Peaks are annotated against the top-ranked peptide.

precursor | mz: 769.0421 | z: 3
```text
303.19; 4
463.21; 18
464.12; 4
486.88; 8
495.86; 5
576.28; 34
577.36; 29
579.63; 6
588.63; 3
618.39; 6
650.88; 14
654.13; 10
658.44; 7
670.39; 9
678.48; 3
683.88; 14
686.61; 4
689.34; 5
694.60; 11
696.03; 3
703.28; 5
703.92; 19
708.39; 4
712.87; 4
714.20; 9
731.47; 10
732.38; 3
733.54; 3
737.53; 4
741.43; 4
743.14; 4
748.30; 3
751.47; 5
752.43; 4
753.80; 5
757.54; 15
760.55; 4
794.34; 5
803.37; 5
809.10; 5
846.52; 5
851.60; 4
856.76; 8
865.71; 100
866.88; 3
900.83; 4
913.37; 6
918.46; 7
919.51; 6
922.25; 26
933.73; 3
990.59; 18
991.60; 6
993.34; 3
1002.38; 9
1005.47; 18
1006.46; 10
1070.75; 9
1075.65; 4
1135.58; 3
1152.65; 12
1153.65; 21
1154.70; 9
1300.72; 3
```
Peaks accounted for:
y2+: 303.19
y3+: 463.21
y4+: 576.28
y5+: 689.34
y6+: 803.37
y7+: 918.46
y8+: 1005.47
y9+: 1152.65
y10++: 658.44
b3+: 618.39
b4+: 731.47
b5+: 846.52
b7+: 990.59
b8+: 1153.65
b9+: 1300.72
b9++: 650.88
b10++: 694.60
b12++: 809.10
b13++: 865.71
b14++: 922.25
b15++: 1002.38
b16++: 1070.75
y3+ isotope: 464.12
b4+ isotope: 732.38
b7+ isotope: 991.60
y8+ isotope: 1006.46
b8+ isotope: 1154.70
Best match: [TMT6plex]-QFLLDSGYFSDNILC[Carbamidomethyl]HF
Confidence: 99%
Modified residues: a TMT 6/10/11-plex tag on the N-terminus and carbamidomethylation on C15 | Molecular formula: C104[13C]4H154N23[15N]O30S | Calculated mass: 2304.1088 Da | Share of listed intensity explained: 62% | Bonds covered: 13 of 16 | From protein: Mitochondrial 2-oxoglutarate/malate carrier protein (Slc25a11, P97700) | Species: Rattus norvegicus | Neutral mass: 2304.104 Da

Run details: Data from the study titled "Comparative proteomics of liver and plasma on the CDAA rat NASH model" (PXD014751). Material from Rattus norvegicus was analysed. Conditions of this sample: strain: Han Wistar (RjHan:WI); time: 12 weeks on diet; diet: CDAA and CSAA animals mixed in one TMT plex. The proteins had been digested by trypsin. The measurements used Orbitrap Fusion Lumos as the mass spectrometer and CID for fragmentation. Expect fragment mass errors of up to 0.5 m/z.